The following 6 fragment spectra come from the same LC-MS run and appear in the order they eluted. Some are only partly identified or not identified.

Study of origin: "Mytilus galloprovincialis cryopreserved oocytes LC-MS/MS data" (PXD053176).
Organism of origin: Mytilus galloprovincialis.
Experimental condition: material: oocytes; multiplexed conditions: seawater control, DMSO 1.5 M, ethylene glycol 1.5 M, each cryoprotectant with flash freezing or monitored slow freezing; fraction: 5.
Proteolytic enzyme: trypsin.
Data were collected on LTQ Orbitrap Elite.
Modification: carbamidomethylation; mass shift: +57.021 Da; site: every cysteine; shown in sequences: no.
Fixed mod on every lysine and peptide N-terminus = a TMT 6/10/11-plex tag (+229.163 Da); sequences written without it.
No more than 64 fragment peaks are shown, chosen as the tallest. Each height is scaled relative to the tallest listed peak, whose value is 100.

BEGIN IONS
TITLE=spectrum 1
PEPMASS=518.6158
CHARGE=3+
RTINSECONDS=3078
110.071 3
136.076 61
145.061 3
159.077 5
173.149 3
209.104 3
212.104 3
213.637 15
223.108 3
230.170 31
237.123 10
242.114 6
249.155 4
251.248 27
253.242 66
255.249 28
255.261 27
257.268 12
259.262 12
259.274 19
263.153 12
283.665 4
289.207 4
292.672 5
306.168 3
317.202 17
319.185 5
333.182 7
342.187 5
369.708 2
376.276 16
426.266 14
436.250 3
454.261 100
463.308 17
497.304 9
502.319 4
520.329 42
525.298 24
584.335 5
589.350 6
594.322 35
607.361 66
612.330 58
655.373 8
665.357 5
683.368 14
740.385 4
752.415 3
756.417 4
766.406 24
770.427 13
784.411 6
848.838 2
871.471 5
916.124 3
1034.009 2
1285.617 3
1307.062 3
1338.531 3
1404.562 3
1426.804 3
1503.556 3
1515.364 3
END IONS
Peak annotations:
mz,ion
376.276,y(1) +K
463.308,y(2) +S
520.329,y(3) +G
607.361,y(4) +S
770.427,y(5) +Y
871.471,y(6) +T
317.202,b(1) +S
454.261,b(2) +H
525.298,b(3) +A
263.153,b(3) 2+
612.330,b(4) +S
683.368,b(5) +A
342.187,b(5) 2+
784.411,b(6) +T
502.319,y(3)-H2O
589.350,y(4)-H2O
752.415,y(5)-H2O
436.250,b(2)-H2O
594.322,b(4)-H2O
665.357,b(5)-H2O
333.182,b(5)-H2O 2+
766.406,b(6)-H2O
289.207,a(1)
426.266,a(2)
497.304,a(3)
584.335,a(4)
655.373,a(5)
756.417,a(6)
145.061,internal SG
159.077,internal AS
209.104,internal HA
110.071,imm(H)
136.076,imm(Y)
230.170,cleaved tag
Peptide: SHASATYSGSK
Confidence: very high
Lower-ranked matches: none close
Mass error: +0.3 ppm
Intensity explained: 69%
Source protein: VWFD domain-containing protein (MGAL_10B092382A, A0A8B6HNF8)
Taxon: Mytilus galloprovincialis
Measured neutral mass: 1552.826 Da
Order not fixed by the main ion series: none

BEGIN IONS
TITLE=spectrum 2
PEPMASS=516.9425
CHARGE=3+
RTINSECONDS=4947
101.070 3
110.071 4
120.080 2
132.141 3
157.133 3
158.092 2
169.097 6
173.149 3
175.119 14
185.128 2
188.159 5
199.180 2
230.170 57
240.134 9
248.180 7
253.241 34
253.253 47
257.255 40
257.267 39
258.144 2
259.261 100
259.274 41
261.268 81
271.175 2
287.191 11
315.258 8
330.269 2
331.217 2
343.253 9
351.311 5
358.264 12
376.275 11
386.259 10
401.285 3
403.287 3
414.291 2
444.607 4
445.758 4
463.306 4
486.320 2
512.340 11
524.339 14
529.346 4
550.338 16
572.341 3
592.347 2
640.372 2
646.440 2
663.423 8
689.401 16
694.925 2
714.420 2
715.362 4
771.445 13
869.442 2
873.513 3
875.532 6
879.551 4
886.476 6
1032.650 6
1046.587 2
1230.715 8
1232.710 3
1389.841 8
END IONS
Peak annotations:
mz,ion
175.119,y(1) +R
401.285,y(3) +II
529.346,y(4) +Q
714.420,y(6) +GQ
771.445,y(7) +G
287.191,b(1) +G
386.259,b(2) +V
158.092,y(1)-NH3
271.175,y(2)-NH3
640.372,y(5)-NH3
358.264,a(2)
101.070,imm(Q)
230.170,cleaved tag
Peptide: GVM[Oxidation]MNGGQQIIR
Confidence: low
Lower-ranked matches: GVMM[Oxidation]NGGQQIIR - low
Localization is not certain.
Source protein: Uncharacterized protein (MGAL_10B016697, A0A8B6FPE6)
Taxon: Mytilus galloprovincialis
Measured neutral mass: 1547.806 Da

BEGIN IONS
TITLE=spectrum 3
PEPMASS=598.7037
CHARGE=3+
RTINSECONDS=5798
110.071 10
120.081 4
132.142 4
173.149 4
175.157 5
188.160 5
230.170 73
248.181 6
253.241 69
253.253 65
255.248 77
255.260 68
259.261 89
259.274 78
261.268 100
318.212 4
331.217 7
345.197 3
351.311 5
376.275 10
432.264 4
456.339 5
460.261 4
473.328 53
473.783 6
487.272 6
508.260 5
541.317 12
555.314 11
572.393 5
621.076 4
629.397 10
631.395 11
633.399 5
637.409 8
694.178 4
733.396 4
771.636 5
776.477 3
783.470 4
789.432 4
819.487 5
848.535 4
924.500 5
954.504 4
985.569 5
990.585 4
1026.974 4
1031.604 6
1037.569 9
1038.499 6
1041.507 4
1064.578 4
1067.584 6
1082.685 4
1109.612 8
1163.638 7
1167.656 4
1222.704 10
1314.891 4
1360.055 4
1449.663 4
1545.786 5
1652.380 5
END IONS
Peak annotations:
mz,ion
376.275,y(1) +K
473.328,y(2) +P
572.393,y(3) +V
848.535,y(5) +YL
331.217,b(1) +T
460.261,b(2) +E
473.783,b(4) 2+ +KE
1109.612,b(5) +Y
555.314,b(5) 2+
1222.704,b(6) +L
432.264,a(2)
230.170,cleaved tag
Peptide: TEKEYLVPK
Confidence: high
Lower-ranked matches: none close
Mass error: -0.8 ppm
Intensity explained: 20%
Source protein: Large ribosomal subunit protein uL29m (MGAL_10B008362, A0A8B6BKU1)
Taxon: Mytilus galloprovincialis
Measured neutral mass: 1793.089 Da
Order not fixed by the main ion series: K3-E4

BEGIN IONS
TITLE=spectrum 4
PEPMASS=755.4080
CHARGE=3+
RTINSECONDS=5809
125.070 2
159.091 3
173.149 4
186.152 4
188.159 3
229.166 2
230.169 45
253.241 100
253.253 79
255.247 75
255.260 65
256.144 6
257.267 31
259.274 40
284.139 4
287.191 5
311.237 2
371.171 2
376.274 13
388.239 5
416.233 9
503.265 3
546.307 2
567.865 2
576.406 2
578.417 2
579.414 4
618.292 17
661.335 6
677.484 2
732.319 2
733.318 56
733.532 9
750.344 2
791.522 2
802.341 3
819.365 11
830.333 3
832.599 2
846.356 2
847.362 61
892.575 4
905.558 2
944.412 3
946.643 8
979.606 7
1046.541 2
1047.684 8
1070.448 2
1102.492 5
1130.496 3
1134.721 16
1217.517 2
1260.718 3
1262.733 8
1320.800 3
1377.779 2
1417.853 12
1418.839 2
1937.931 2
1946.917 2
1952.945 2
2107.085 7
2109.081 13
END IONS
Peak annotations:
mz,ion
376.274,y(1) +K
733.532,y(2) +K
832.599,y(3) +V
946.643,y(4) +N
1047.684,y(5) +T
1134.721,y(6) +S
567.865,y(6) 2+
1320.800,y(7) +W
1417.853,y(8) +P
287.191,b(1) +G
416.233,b(2) +E
503.265,b(3) +S
618.292,b(4) +D
733.318,b(5) +D
847.362,b(6) +N
944.412,b(7) +P
1130.496,b(8) +W
1217.517,b(9) +S
830.333,b(6)-NH3
388.239,a(2)
819.365,a(6)
1102.492,a(8)
371.171,internal PWS
159.091,imm(W)
230.169,cleaved tag
Peptide: GESDDNPWSTNVKK
Confidence: very high
Lower-ranked matches: none close
Mass error: -1.4 ppm
Intensity explained: 38%
Source protein: Vitellogenin (MGAL_10B083961, A0A8B6F3S5)
Taxon: Mytilus galloprovincialis
Measured neutral mass: 2263.202 Da
Order not fixed by the main ion series: none

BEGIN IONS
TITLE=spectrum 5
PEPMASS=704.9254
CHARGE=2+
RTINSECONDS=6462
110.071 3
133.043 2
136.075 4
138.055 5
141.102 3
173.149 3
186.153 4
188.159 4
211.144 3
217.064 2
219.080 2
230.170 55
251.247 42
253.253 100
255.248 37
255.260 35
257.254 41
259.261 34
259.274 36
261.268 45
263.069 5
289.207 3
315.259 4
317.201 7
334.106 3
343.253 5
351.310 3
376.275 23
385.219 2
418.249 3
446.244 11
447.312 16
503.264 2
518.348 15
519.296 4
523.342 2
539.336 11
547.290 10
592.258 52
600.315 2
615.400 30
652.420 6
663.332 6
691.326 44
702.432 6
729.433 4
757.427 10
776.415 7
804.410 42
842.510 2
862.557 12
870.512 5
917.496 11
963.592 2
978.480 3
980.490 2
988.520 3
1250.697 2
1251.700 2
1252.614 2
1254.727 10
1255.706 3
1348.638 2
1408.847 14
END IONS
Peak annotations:
mz,ion
376.275,y(1) +K
539.336,y(2) +Y
652.420,y(3) +I
862.557,y(5) +PL
317.201,b(1) +S
446.244,b(2) +E
547.290,b(3) +T
757.427,b(5) +PL
870.512,b(6) +I
289.207,a(1)
418.249,a(2)
519.296,a(3)
729.433,a(5)
1408.847,parent
136.075,imm(Y)
230.170,cleaved tag
Peptide: SETPLIYK
Confidence: high
Lower-ranked matches: none close
Mass error: -1.2 ppm
Intensity explained: 21%
Source protein: Isoleucine--tRNA ligase, cytoplasmic (MGAL_10B019699, A0A8B6DZ60)
Taxon: Mytilus galloprovincialis
Measured neutral mass: 1407.836 Da
Order not fixed by the main ion series: P4-L5
Likely interfering peptide: SCDVILAM[Oxidation]DCSPAAK/3 at m/z 704.69, with y(2) 447.312, y(3) 518.348, b(3) 592.258, y(4) 615.400, b(4) 691.326, y(5) 702.432, b(5) 804.410, b(6) 917.496

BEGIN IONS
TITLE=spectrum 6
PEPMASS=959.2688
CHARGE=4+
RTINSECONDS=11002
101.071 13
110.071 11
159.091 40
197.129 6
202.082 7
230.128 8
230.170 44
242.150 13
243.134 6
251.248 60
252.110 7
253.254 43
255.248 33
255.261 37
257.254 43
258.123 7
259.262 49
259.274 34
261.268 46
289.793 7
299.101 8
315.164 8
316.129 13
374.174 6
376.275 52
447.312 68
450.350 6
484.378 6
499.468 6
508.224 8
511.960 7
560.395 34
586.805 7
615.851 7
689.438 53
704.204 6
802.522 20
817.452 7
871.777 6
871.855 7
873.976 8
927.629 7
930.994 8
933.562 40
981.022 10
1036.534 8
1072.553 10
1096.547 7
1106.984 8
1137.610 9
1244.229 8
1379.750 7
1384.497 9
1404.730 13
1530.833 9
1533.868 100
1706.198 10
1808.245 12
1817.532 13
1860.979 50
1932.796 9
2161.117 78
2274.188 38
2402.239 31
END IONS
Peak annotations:
mz,ion
376.275,y(1) +K
447.312,y(2) +A
560.395,y(3) +L
689.438,y(4) +E
802.522,y(5) +L
933.562,y(6) +M
1533.868,b(7)
511.960,b(7) 3+
1860.979,b(10) +PDD
930.994,b(10) 2+
2161.117,b(13) +VSN
2274.188,b(14) +L
1137.610,b(14) 2+
2402.239,b(15) +Q
1072.553,b(13)-NH3 2+
202.082,internal SN
230.128,internal AW-CO
242.150,internal LQ
243.134,internal LE
258.123,internal AW
315.164,internal SNL
316.129,internal WE
374.174,internal EML
101.071,imm(Q)
159.091,imm(W)
230.170,cleaved tag
Peptide: SKEKEEDPDDVSNLQLAWEMLELAK
Confidence: high
Lower-ranked matches: none close
Mass error: -3.1 ppm
Intensity explained: 57%
Source protein: Nuclear autoantigenic sperm protein (MGAL_10B092150, A0A8B6DVF7)
Taxon: Mytilus galloprovincialis
Measured neutral mass: 3833.046 Da
Order not fixed by the main ion series: S1-D7, P8-D10, V11-N13, L16-E19